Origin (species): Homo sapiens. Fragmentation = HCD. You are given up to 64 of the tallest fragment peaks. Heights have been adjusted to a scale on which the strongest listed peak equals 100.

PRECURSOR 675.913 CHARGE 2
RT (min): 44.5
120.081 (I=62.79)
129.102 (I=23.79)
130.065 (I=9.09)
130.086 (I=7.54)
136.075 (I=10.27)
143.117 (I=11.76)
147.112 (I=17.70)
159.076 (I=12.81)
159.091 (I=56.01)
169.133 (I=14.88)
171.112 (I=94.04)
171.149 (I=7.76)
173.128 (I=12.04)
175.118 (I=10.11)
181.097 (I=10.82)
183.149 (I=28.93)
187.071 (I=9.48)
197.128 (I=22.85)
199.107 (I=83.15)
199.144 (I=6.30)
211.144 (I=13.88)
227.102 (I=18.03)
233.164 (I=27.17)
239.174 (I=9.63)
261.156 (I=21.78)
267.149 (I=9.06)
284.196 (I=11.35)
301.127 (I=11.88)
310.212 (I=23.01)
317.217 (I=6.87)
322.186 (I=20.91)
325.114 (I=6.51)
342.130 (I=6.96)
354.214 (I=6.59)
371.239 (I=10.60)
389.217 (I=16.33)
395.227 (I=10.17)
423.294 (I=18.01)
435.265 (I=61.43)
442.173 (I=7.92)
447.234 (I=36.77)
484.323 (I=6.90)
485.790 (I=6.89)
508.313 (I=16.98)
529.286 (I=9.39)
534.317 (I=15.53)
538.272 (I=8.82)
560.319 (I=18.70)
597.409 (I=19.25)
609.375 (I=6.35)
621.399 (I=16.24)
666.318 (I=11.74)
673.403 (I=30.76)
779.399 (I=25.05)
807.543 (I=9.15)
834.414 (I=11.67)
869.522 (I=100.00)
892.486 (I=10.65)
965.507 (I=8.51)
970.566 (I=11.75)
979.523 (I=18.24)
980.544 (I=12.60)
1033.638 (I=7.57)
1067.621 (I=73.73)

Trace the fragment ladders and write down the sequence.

The precursor m/z of 675.913 at charge 2+ translates to a neutral mass of 1349.811 Da.

y series, read from the C-terminus, beginning at water plus a proton (19.018):
y1 147.112: +128.094 = K
y2 261.156: +114.044 = N
y3 447.234: +186.078 = W
y4 560.319: +113.085 = L/I
y5 673.403: +113.084 = L/I
y7 869.522: +196.119 = a gap that may be P + V (this step gives no order)
y8 970.566: +101.044 = T
y9 1067.621: +97.055 = P
From the final y ion to the full peptide (MH+): 283.20 = a gap, not read here

b fragments, read from the N-terminus, starting with one proton (1.007):
b2 171.112: +170.105 = a gap that may be A + V, or G + L/I (this step gives no order)
b3 284.196: +113.084 = L/I

Reading, N- to C-terminus: <170.105>LPT<196.119>LLWNK (unresolved stretches are given as masses). L is written for L/I.

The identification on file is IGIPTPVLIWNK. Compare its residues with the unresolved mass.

170.105 Da is IG, whose residues add up to 170.106.
196.119 Da is PV, whose residues add up to 196.121.
The peptide's calculated mass is 1349.807 Da.

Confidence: very high, 99%
Assigned peaks:
mz,ion
147.112,y1
261.156,y2
447.234,y3
560.319,y4
673.403,y5
869.522,y7
435.265,y7++
970.566,y8
485.790,y8++
1067.621,y9
534.317,y9++
171.112,b2
284.196,b3
129.102,y1-H2O
130.086,y1-NH3
143.117,a2
169.133,int(PV-CO)
181.097,int(PT-H2O)
183.149,int(IP-CO)
197.128,int(PV)
199.107,int(PT)
211.144,int(IP)
301.127,int(WN)
310.212,int(PVL)
395.227,int(PTPV)
423.294,int(PVLI)
508.313,int(PTPVL)
609.375,int(PVLIW)
621.399,int(PTPVLI)
159.091,W immonium